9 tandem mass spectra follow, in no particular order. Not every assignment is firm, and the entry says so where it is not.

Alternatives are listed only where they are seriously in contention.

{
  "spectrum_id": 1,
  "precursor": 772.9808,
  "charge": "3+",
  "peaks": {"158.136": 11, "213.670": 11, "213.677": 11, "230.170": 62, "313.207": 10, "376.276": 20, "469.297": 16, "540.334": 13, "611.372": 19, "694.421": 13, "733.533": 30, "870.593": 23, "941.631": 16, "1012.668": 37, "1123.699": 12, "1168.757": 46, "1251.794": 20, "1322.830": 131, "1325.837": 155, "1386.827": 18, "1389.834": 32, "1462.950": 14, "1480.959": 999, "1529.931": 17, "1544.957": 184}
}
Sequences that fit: unassigned

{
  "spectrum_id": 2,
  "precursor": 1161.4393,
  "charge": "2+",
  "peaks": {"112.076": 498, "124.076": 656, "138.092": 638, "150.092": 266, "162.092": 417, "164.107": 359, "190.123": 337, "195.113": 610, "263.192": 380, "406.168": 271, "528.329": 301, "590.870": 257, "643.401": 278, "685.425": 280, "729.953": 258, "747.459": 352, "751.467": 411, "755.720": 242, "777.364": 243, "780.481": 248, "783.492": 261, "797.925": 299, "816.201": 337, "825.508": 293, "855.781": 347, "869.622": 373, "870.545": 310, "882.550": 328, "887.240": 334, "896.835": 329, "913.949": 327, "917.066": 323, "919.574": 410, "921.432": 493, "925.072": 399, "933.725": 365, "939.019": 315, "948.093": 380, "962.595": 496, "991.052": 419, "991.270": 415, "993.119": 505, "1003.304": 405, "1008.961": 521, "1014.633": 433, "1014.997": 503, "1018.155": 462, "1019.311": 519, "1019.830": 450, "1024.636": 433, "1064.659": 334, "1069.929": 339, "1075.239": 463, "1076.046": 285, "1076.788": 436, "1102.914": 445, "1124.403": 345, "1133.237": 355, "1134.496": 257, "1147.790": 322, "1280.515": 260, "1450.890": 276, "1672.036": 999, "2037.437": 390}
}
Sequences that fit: no peptide assigned

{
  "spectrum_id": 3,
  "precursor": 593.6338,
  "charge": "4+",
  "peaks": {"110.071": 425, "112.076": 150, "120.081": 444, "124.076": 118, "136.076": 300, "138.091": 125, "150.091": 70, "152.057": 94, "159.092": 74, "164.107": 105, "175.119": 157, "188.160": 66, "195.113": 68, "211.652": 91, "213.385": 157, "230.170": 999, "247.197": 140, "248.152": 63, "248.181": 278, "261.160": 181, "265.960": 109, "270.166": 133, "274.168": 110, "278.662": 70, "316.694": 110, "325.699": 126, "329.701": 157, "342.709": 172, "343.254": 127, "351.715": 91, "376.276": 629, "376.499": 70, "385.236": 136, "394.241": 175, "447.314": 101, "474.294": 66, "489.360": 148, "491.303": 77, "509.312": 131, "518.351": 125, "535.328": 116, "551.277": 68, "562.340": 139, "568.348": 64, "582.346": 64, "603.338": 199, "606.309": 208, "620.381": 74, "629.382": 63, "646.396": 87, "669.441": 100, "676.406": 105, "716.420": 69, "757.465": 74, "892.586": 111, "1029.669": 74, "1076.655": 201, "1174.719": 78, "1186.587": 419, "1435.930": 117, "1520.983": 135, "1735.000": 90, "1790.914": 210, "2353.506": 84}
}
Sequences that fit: unknown

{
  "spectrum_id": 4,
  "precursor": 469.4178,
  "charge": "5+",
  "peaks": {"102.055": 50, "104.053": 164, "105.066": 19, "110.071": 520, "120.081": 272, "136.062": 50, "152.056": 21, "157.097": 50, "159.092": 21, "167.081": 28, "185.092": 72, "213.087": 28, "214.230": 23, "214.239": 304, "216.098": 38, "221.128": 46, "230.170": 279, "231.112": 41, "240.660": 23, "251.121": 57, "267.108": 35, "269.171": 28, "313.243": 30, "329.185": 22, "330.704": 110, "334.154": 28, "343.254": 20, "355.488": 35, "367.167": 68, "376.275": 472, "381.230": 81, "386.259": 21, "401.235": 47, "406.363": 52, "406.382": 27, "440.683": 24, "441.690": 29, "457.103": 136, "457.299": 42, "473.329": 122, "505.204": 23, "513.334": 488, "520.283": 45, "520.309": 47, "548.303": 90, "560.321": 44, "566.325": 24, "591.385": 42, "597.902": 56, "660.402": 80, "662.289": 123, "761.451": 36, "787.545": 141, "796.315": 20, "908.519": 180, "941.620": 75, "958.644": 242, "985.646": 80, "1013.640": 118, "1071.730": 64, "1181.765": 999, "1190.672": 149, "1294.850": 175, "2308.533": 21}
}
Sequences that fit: unknown

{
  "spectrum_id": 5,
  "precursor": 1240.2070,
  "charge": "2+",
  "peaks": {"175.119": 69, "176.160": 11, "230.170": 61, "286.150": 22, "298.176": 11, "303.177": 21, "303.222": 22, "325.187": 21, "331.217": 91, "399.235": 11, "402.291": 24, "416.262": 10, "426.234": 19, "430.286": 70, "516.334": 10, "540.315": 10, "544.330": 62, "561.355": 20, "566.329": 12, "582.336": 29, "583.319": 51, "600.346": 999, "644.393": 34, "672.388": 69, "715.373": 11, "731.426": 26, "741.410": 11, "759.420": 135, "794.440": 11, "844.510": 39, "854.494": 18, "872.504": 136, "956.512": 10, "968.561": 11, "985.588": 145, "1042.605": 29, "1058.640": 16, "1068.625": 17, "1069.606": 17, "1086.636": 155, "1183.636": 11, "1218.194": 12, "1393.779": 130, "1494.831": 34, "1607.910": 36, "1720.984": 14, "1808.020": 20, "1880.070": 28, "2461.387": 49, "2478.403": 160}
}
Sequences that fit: no reliable match

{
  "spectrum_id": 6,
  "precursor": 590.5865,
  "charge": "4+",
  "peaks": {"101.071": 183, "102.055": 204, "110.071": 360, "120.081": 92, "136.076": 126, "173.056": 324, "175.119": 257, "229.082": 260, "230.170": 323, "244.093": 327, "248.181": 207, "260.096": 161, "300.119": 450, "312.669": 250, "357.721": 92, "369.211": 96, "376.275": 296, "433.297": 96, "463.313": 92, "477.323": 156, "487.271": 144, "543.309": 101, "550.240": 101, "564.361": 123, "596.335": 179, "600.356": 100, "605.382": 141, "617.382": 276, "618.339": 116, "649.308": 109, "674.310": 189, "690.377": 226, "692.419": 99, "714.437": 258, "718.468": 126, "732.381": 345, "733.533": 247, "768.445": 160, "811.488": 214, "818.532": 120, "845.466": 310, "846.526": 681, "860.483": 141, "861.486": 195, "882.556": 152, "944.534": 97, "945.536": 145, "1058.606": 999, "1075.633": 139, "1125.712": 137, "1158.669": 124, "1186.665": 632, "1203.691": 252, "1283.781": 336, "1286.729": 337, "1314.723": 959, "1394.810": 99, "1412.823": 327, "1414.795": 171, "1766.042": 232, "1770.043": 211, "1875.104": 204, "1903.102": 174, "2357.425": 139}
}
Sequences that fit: unknown

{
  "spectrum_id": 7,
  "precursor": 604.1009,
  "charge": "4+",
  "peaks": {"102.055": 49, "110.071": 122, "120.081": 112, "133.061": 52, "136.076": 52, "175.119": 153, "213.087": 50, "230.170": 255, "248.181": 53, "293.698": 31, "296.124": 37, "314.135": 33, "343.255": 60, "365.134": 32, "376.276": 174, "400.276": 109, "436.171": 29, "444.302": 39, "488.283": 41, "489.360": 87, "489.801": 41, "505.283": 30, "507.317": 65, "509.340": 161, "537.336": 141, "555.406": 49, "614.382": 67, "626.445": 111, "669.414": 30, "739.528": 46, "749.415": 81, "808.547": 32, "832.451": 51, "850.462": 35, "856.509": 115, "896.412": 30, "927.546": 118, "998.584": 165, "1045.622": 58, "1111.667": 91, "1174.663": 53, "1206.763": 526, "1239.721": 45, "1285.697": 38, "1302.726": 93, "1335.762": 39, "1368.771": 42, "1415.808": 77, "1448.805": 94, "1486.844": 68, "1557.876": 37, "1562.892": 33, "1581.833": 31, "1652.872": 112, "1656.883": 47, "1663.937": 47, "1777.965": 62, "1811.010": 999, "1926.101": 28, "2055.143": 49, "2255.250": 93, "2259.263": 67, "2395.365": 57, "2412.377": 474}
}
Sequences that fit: no reliable match

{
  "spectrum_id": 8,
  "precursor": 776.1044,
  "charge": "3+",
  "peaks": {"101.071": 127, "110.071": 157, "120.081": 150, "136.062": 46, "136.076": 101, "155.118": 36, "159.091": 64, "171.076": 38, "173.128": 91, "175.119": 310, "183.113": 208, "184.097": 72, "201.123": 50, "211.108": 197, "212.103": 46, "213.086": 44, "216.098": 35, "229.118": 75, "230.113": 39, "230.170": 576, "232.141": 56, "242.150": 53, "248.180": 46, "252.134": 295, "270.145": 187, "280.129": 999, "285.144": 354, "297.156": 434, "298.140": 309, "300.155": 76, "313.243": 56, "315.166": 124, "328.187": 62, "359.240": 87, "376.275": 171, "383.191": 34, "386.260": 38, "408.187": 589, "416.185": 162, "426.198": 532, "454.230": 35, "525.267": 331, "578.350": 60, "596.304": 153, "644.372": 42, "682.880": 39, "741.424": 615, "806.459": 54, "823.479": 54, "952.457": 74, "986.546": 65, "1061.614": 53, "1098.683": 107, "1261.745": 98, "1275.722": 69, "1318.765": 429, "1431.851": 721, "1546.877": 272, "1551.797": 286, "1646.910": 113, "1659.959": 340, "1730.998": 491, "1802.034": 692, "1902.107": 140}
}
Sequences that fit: not identified

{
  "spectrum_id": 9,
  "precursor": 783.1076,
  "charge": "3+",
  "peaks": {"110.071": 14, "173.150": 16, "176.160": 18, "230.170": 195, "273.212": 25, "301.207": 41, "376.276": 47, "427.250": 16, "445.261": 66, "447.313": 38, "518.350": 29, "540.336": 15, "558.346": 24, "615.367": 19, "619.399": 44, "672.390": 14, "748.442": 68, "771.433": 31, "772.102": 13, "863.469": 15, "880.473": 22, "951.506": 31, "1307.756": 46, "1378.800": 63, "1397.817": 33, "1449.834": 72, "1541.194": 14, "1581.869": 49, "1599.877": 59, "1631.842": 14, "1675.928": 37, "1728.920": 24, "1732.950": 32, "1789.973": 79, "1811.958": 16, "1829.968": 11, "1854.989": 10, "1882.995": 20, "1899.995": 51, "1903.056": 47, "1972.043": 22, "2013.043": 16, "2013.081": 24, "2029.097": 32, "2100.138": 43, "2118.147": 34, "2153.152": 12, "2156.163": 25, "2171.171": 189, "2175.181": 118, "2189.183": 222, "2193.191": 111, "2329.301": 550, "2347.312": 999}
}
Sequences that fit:
#1 (+229.16)-ANSVFEDLSVTLRQLRNR	very low
Interpreted peaks: 2347.31 precursor, 230.17 cleaved tag, 1789.97 b14, 445.26 y3, 1599.88 y13, 1581.87 y13-18, 1903.06 b15, 301.21 b1, 2029.10 y17-18, 2156.16 b17-17, 273.21 a1, 1728.92 y14-18, 558.35 y4, 427.25 y3-18, 540.34 y4-18

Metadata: The sample was taken from Homo sapiens. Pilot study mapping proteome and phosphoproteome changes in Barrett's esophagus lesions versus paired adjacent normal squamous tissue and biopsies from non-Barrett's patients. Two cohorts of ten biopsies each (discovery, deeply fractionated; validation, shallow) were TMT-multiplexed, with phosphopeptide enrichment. Peptides were produced with trypsin as the protease. Acquired on Q Exactive HF-X. The peak lists were processed by MaxQuant, which moves fragments of known charge to their 1+ m/z.